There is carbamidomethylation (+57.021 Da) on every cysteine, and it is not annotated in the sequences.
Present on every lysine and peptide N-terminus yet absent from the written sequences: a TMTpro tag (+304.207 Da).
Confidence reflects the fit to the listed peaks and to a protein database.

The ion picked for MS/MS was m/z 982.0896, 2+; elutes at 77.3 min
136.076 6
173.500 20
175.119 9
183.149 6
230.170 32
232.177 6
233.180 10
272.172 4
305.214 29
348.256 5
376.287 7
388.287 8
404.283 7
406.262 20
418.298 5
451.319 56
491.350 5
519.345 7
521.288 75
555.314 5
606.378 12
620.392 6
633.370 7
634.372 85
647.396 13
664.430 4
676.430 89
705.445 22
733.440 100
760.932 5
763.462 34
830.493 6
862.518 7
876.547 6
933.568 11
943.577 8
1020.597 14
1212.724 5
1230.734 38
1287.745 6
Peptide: TDLVPLSGLSPQK
Assignment confidence: 0.99
Alternative assignments: -
Elemental formula: C76[13C]14H153N17[15N]4O26
Theoretical neutral mass: 1962.1647 Da
Share of listed intensity explained: 78%
Bond coverage: 11 of 12
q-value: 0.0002
Protein: A-kinase anchor protein 6 (Akap6, Q9WVC7)
Protein positions: 2202-2214
Measured neutral mass: 1962.165 Da
Stretches of unproven order: P11-Q12
What each peak is: 451.319 is y1 | 676.430 is y3 | 763.462 is y4 | 876.547 is y5 | 933.568 is y6 | 1020.597 is y7 | 1230.734 is y9 | 406.262 is b1 | 521.288 is b2 | 634.372 is b3 | 733.440 is b4 | 830.493 is b5 | 943.577 is b6 | 1287.745 is b10 | 1212.724 is y9-H2O | 606.378 is a3 | 705.445 is a4 | 555.314 is internal-PLSGLS | 305.214 is tag ion

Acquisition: Sample organism: Rattus norvegicus. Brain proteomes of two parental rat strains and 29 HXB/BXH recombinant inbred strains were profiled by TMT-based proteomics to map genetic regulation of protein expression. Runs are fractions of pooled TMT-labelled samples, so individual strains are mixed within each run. Sample conditions: material: whole brain. Digestion enzyme: trypsin. Recorded with HCD fragmentation (instrument: Orbitrap Fusion).